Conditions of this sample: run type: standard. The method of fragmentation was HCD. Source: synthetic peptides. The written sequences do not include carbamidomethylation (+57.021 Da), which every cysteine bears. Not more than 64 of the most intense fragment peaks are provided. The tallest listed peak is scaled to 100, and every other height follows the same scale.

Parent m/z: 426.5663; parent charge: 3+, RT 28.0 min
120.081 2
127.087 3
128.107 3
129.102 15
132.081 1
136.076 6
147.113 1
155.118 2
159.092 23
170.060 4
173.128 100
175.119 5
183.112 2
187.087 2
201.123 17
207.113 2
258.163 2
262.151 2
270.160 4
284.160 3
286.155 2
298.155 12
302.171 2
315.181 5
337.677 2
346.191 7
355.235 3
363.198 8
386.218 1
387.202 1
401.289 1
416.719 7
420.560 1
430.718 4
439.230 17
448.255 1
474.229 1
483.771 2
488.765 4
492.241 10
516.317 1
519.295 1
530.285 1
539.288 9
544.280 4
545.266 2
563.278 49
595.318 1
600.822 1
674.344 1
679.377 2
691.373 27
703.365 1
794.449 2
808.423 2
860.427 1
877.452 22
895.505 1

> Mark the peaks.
{"159.09": "W immonium", "173.13": "a2", "175.12": "y1", "183.11": "b2-H2O", "201.12": "b2", "258.16": "internal-VW-CO", "262.15": "y2", "284.16": "b3-H2O", "286.16": "internal-VW", "302.17": "b3", "315.18": "internal-WK", "337.68": "y6-NH3++", "346.19": "y6++", "363.20": "y3", "386.22": "internal-WKA", "387.20": "internal-TVW", "420.56": "precursor-H2O+++", "430.72": "y7-NH3++", "439.23": "y7++", "474.23": "y4-H2O", "488.77": "y8++", "492.24": "y4", "530.29": "y9-H2O++", "539.29": "y9++", "545.27": "y5-H2O", "563.28": "y5", "674.34": "y6-NH3", "691.37": "y6", "860.43": "y7-NH3", "877.45": "y7"}

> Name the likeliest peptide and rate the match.
SLTVWKAETSR (prob. 99%)

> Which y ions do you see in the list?
y1, y2, y3, y4, y5, y6, y7, y8 and y9.

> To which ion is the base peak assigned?
m/z 173.128: a2, the first 2 residues (SL), charge 1+, minus CO.

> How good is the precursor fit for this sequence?
m/z calculated: 426.5665. Resulting error: -0.4 ppm.